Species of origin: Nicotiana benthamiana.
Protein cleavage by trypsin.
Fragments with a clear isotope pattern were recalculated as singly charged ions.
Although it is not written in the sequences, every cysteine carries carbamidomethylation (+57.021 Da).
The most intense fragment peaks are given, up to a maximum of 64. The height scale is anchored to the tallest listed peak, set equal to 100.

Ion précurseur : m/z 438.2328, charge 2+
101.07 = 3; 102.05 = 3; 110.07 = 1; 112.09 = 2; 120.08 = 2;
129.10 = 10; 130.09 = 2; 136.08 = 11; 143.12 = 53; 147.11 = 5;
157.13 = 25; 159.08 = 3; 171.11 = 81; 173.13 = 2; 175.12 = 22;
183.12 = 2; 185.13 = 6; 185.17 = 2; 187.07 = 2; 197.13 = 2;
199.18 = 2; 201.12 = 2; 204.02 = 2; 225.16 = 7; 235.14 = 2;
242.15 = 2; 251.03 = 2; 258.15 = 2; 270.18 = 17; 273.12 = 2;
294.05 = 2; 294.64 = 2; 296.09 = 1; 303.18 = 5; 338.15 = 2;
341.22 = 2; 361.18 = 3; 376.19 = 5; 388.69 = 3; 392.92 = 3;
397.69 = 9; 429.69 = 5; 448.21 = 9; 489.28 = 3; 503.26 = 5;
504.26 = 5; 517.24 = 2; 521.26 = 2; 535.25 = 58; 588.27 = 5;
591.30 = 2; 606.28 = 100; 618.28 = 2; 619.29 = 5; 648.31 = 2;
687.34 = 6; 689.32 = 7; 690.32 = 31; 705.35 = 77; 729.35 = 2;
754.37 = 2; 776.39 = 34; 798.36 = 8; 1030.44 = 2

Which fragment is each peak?
* 175.12 = y1 +R
* 361.18 = y3 +AD
* 448.21 = y4 +S
* 535.25 = y5 +S
* 606.28 = y6 +A
* 705.35 = y7 +V
* 776.39 = y8 +A
* 171.11 = b2 +VA
* 270.18 = b3 +V
* 341.22 = b4 +A
* 273.12 = y2-NH3
* 517.24 = y5-H2O
* 588.27 = y6-H2O
* 294.64 = y6-H2O 2+
* 687.34 = y7-H2O
* 143.12 = a2
* 159.08 = internal AS
* 187.07 = internal AD
* 242.15 = internal AVA
* 258.15 = internal VAS
* 112.09 = immonium R-NH3

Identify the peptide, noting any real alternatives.
1) VAVASSADR, probability 99%

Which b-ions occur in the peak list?
b2, b3 and b4.

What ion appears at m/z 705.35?
m/z 705.35 represents y7, namely the last 7 residues (VASSADR), charge 1+.

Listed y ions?
y1, y3, y4, y5, y6, y7 and y8.